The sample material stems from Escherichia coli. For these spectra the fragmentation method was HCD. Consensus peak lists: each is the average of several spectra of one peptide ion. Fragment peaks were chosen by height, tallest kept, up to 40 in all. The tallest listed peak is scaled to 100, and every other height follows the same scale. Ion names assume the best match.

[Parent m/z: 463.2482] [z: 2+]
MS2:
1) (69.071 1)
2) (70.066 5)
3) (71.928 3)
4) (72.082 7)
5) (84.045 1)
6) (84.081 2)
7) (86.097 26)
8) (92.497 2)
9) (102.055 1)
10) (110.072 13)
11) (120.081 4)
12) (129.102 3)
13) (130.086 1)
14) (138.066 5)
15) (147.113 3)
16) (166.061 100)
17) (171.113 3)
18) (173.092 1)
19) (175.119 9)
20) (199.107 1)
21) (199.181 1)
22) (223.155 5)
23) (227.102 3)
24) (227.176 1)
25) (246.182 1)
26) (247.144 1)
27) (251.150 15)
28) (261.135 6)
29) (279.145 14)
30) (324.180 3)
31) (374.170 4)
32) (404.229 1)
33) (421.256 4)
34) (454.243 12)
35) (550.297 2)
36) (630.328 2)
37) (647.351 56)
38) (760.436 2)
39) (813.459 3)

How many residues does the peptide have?
7 amino acid residues.

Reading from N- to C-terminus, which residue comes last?
R, arginine.

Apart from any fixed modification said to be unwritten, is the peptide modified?
Yes. To report: formylation on the N-terminus.

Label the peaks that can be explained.
- 175.119: y1
- 421.256: y3
- 550.297: y4
- 647.351: y5
- 324.180: y5++
- 760.436: y6
- 166.061: b1
- 279.145: b2
- 404.229: y3-NH3
- 630.328: y5-NH3
- 261.135: b2-H2O
- 138.066: a1
- 251.150: a2
- 454.243: prec-H2O++
- 199.107: int PE-CO
- 227.102: int PE
- 247.144: int FV
- 374.170: int PEF
- 70.066: immonium P
- 72.082: immonium V
- 84.045: immonium E-H2O
- 86.097: immonium L/I
- 102.055: immonium E
- 110.072: immonium H
- 120.081: immonium F

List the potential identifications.
[Formyl]-HIPEFVR, near certain, 99%

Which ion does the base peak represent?
At m/z 166.061 the ion is b1, which denotes the first residue (H), charge 1+.

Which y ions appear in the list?
y1, y3, y4, y5 and y6.